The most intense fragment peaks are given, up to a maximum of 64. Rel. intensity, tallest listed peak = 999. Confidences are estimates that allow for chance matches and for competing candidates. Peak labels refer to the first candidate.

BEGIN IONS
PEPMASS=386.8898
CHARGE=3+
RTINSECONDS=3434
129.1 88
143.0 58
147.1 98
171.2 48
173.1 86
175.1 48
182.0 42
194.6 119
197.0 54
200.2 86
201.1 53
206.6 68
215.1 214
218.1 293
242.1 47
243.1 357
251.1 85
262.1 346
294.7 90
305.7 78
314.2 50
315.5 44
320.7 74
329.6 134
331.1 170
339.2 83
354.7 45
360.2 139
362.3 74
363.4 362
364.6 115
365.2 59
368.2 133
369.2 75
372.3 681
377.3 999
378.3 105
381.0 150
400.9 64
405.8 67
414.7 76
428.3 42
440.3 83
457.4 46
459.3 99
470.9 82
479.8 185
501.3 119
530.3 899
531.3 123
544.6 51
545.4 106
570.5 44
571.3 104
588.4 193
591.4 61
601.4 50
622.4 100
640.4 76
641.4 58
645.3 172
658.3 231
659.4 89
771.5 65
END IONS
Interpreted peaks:
y1: 147.1
y4^2: 194.6
y5: 501.3
y5^2: 251.1
y6: 588.4
y6^2: 294.7
y7: 645.3
b1: 171.2
b5: 571.3
b6: 658.3
b6^2: 329.6
b7: 771.5
b6-18^2: 320.7
b7-18^2: 377.3
a1: 143.0
p-18^3: 381.0
b6 isotope: 659.4
Likeliest peptide: [Carbamidomethyl]-IVMLGSLPSGK
P(correct): 70%
Other contenders: IVM[Carbamidomethyl]LGSLPSGK, probability 10%; something unlisted, probability 20%
The fragments leave the site open.
Observed mass: 1157.648 Da

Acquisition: The biological source of the sample is Bacillus subtilis subsp. subtilis str. 168. Recorded for this sample: strain: 168 trp+; material: cells; extract: trypsin digest; method: LTQ Orbitrap Elite, CID. Digestion: trypsin. Precursors were fragmented using CID. Fragments were measured at unit resolution, so match them within 0.5 m/z.